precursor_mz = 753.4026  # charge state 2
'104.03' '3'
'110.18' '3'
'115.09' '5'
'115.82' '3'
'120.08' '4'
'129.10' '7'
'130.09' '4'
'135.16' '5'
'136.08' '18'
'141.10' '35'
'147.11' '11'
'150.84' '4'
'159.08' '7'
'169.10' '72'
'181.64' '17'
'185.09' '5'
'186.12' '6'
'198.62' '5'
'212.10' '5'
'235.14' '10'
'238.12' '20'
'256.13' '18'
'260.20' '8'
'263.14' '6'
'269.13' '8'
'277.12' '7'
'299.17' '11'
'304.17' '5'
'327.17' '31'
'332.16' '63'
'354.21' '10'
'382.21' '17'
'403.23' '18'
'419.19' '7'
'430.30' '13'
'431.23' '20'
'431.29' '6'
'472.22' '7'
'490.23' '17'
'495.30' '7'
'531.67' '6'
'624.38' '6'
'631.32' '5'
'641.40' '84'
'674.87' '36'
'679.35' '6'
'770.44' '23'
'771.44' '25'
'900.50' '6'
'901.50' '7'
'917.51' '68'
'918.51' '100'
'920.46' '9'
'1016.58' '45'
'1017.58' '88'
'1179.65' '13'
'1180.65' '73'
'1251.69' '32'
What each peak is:
y6 641.40
y8 917.51
int. PAY 332.16
y9 1016.58
b4 327.17
y7 770.44
int. PAYV 431.23
b3-H2O 238.12
b3 256.13
Imm-Y 136.08
b5 490.23
int. PNGL 382.21
y4 430.30
y10 1179.65
y1 147.11
a4 299.17
int. PNG 269.13
y2 260.20
b5-H2O 472.22
y1-H2O 129.10
int. SPAY 419.19
b2 159.08
y6-NH3 624.38
y8-NH3 900.50
Imm-F 120.08
y1-NH3 130.09
Sequence: ASPAYVFEPNGLLK - secure, 99%
Modified residues: none
Calculated mass: 1504.7926 Da
Error: -1.3 ppm
Share of listed intensity explained: 46%
Cleavages seen: 10 of 13
Residues the ladder does not order: A1-S2, P9-N10, G11-L12

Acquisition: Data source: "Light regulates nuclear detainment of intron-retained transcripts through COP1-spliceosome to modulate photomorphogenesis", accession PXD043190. The biological source of the sample is Arabidopsis thaliana. enzyme=trypsin. Instrument: Orbitrap Fusion, HCD.